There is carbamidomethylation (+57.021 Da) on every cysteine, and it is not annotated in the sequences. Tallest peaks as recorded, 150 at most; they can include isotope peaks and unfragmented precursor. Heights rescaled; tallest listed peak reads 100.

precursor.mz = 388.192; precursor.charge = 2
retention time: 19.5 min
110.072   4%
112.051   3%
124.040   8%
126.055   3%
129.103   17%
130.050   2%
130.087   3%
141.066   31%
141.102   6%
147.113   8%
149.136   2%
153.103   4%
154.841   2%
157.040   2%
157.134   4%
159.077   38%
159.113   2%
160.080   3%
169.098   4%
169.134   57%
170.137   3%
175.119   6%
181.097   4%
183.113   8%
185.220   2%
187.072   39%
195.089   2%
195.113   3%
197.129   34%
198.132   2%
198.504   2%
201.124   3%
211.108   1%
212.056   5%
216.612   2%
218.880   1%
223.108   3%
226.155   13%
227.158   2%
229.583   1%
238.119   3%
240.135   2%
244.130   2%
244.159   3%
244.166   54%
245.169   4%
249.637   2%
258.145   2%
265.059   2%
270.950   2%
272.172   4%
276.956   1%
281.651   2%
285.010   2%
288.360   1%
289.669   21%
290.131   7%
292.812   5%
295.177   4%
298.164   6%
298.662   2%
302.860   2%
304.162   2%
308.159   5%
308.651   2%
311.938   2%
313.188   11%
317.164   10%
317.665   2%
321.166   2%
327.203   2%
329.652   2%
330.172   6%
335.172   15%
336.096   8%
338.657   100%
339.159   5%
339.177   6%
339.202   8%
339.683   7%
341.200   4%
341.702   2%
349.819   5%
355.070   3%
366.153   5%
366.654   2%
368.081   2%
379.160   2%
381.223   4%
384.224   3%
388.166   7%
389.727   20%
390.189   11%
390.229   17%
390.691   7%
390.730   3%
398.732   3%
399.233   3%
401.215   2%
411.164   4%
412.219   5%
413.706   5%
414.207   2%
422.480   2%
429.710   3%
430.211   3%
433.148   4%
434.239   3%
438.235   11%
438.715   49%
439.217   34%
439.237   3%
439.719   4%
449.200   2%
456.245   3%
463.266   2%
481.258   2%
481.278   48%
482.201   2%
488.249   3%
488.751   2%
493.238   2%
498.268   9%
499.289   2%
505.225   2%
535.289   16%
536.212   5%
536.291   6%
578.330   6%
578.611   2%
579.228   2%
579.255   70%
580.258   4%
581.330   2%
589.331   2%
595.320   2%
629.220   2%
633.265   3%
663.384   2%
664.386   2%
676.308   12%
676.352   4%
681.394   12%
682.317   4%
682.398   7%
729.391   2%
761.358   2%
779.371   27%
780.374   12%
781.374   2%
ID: VPPAS(+79.97)PK (firm)
Mods: phosphorylation on S5
Chemical formula: C32H55N8O12P
Explained intensity: 44%
Backbone bonds with an ion: 6 of 6
Protein: Protein piccolo (PCLO, Q9Y6V0)
Position in protein: 3664-3670
Residues the ladder does not order: none
Peak labels:
  147.113 y1+
  244.166 y2+
  411.164 y3+
  482.201 y4+
  579.255 y5+
  290.131 y5++
  676.308 y6+
  338.657 y6++
  197.129 b2+
  129.103 y1-H2O+
  130.087 y1-NH3+
  226.155 y2-H2O+
  313.188 y3-H3PO4+
  384.224 y4-H3PO4+
  481.278 y5-H3PO4+
  578.330 y6-H3PO4+
  289.669 y6-H3PO4++
  329.652 y6-H2O++
  434.239 b5-H3PO4+
  169.134 a2+
  339.202 precursor-H3PO4++
  141.102 internal-PA-CO
  169.098 internal-PA
  195.113 internal-PP
  265.059 internal-S(+79.97)P
  336.096 internal-PAS(+79.97)
  433.148 internal-PPAS(+79.97)
  170.137 a2+ 13C
  198.132 b2+ 13C
  227.158 y2-H2O+ 13C
  245.169 y2+ 13C
  339.159 y6++ 13C
  580.258 y5+ 13C

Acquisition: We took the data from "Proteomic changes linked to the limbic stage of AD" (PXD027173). Species sampled: Homo sapiens. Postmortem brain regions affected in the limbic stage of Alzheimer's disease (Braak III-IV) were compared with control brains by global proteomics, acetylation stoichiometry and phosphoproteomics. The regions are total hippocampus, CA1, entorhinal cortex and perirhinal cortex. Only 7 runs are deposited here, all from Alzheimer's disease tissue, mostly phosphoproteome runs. Conditions of this sample: material: brain tissue, entorhinal cortex; clinical group: Alzheimer's disease (Braak stage III-IV); extract: Fe(III)-IMAC phosphopeptide enrichment. The protease here was trypsin. Note that the data were acquired on Q Exactive HF with HCD fragmentation.